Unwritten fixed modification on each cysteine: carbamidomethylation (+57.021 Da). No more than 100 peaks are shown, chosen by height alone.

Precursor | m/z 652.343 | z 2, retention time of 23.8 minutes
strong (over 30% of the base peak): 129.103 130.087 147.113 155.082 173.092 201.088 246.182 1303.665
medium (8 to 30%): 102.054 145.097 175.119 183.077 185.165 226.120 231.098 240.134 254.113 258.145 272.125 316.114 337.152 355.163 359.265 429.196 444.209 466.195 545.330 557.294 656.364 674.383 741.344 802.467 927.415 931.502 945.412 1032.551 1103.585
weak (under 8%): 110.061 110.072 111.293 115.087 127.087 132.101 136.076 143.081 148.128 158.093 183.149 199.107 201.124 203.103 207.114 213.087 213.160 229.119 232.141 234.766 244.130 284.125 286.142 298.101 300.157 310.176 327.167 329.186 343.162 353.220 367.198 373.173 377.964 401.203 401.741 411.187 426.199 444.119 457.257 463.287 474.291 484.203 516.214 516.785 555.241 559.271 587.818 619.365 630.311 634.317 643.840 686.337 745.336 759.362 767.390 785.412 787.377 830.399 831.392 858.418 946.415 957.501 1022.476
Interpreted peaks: {"147.11": "y1", "246.18": "y2", "359.27": "y3", "474.29": "y4", "545.33": "y5", "674.38": "y6", "802.47": "y7", "401.74": "y7²⁺", "931.50": "y8", "1032.55": "y9", "516.79": "y9²⁺", "1103.59": "y10", "587.82": "y11²⁺", "201.09": "b2", "272.13": "b3", "373.17": "b4", "630.31": "b6", "759.36": "b7", "830.40": "b8", "945.41": "b9", "129.10": "y1-H2O", "130.09": "y1-NH3", "457.26": "y4-NH3", "656.36": "y6-H2O", "183.08": "b2-H2O", "254.11": "b3-H2O", "355.16": "b4-H2O", "484.20": "b5-H2O", "741.34": "b7-H2O", "927.42": "b9-H2O", "102.05": "a1", "173.09": "a2", "244.13": "a3", "643.84": "p-NH3²⁺", "115.09": "AA-CO internal", "143.08": "AA internal", "185.17": "LV-CO internal", "201.12": "DL-CO internal", "203.10": "TE-CO internal", "213.09": "TE-H2O internal", "213.16": "LV internal", "229.12": "DL internal", "231.10": "TE internal", "240.13": "EK-H2O internal", "258.15": "EK internal", "298.10": "EAD-H2O internal", "300.16": "ADL internal", "316.11": "EAD internal", "429.20": "EADL internal", "444.21": "KEAD internal", "946.42": "b9 isotope"}
First choice: EAATEKEADLVK
How sure: 0.99
Next best: none close
PTMs: none; Calculated monoisotopic mass: 1302.6667 Da; Share of listed intensity explained: 75%; Bonds covered: 11 of 11; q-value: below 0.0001; Residues the ladder does not order: none

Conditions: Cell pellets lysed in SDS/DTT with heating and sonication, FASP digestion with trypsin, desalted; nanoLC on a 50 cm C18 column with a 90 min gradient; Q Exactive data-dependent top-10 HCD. Experimental condition: material: cell pellet. Enzymatic digestion was performed using trypsin. Spectra were acquired on Q Exactive.